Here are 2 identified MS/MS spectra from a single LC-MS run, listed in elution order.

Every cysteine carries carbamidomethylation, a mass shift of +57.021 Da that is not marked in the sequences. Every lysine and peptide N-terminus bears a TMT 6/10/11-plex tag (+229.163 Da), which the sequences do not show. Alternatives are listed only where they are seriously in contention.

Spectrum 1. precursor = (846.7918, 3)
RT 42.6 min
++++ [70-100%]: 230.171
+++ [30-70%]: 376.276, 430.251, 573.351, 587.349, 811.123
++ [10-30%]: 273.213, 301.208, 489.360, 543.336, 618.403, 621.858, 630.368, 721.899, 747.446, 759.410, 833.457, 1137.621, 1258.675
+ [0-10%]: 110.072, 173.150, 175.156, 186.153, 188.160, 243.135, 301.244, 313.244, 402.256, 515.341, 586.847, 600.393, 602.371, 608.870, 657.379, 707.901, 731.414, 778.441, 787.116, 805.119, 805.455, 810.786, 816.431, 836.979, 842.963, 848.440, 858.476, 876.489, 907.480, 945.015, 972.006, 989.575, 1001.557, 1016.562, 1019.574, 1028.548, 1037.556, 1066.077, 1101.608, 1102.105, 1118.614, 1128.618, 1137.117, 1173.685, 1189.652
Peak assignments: 230.17 = cleaved tag, 376.28 = y1, 430.25 = b2, 489.36 = y2, 301.21 = b1, 618.40 = y3, 273.21 = a1, 747.45 = y4, 402.26 = a2, 989.58 = y6, 876.49 = y5, 858.48 = b6, 600.39 = y3-18
Peptide candidates:
- AEVSELKCGDLEEELK selected as M+2 [good]

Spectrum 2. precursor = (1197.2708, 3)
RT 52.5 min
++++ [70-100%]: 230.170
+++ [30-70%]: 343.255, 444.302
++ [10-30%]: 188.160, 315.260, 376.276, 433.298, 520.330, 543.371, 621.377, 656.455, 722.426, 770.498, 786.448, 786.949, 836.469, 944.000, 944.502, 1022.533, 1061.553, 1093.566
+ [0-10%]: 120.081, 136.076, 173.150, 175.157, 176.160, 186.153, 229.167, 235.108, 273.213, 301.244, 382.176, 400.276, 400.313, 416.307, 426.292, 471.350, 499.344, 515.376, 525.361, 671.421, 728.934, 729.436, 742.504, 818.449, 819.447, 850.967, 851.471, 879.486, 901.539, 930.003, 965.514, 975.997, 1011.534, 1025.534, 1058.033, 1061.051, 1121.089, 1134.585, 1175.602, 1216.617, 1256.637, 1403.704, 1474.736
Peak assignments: 230.17 = cleaved tag, 343.26 = b1, 444.30 = b2, 520.33 = y3, 433.30 = y2, 543.37 = b3, 315.26 = a1, 1022.53 = y8, 621.38 = y4, 656.46 = b4, 836.47 = y6, 1093.57 = y9, 376.28 = y1, 722.43 = y5, 770.50 = b5, 1256.64 = y10, 136.08 = immonium Y, 515.38 = a3, 426.29 = b2-18, 525.36 = b3-18, 901.54 = b6, 965.51 = y7, 416.31 = a2, 819.45 = y6-17, 818.45 = b10^2, 120.08 = immonium F, 1403.70 = y11, 235.11 = YA internal, 976.00 = b13^2, 1474.74 = y12, 742.50 = a5, 382.18 = YAF internal
Peptide candidates:
- LTVLNMM[+15.9949]KDDEGEYAFYAGENTTSGK selected as M+2 [good]

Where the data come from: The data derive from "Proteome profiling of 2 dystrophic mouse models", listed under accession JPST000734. The biological source of the sample is Mus musculus. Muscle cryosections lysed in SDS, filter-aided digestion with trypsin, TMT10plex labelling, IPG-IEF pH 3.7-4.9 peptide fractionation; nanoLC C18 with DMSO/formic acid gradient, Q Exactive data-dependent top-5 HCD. Experimental condition: strain: C57BL/6 background; material: tibialis anterior muscle; health: mixed: healthy and Duchenne muscular dystrophy models; time: 16 weeks of age; multiplexed genotypes: wild type, mdx, mdx52 (3 mice each); fraction: IEF fraction 34. The proteins underwent trypsin digestion. Setup: Q Exactive, HCD.